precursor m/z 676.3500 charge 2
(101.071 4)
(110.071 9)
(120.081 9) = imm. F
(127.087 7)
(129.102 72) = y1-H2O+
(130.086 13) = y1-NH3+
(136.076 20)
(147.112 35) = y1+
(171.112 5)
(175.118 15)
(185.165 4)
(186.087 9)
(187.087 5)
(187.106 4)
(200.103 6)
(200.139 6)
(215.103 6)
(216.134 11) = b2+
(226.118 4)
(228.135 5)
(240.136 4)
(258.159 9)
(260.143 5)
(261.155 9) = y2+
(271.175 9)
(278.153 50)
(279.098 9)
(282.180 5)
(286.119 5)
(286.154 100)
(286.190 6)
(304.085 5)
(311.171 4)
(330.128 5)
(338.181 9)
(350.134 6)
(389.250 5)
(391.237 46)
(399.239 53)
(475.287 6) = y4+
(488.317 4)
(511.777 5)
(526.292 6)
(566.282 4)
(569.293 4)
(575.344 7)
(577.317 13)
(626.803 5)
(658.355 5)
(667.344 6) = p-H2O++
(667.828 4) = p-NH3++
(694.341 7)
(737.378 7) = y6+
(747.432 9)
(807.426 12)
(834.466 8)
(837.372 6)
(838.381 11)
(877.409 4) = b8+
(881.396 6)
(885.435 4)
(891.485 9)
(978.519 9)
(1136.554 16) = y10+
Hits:
#1 SKGENVFDLTNK [0.90]
Modified residues: none | Precursor mass error: +5.5 ppm | Share of listed intensity explained: 25% | Cleavages seen: 5 of 11 | Residues the ladder does not order: S1-K2, G3-V6, F7-D8, L9-T10

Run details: Material from Maribacter sp. MAR_2009_72 was analysed. The study asks how particle-associated Maribacter strains degrade laminarin without a canonical polysaccharide utilization locus. Maribacter sp. MAR_2009_72 was grown on limiting casamino acids alone or with added laminarin, glucose or galactose, in triplicate cultures, and whole-cell proteomes were compared. Conditions of this sample: strain: MAR_2009_72 (DSM 29384); material: cells; medium: HaHa_100V with 0.3 g/L casamino acids; treatment: galactose; dose: 2 g/L; time: harvest at OD600 0.25. Enzyme: trypsin. Spectra were recorded on Q Exactive HF using HCD fragmentation.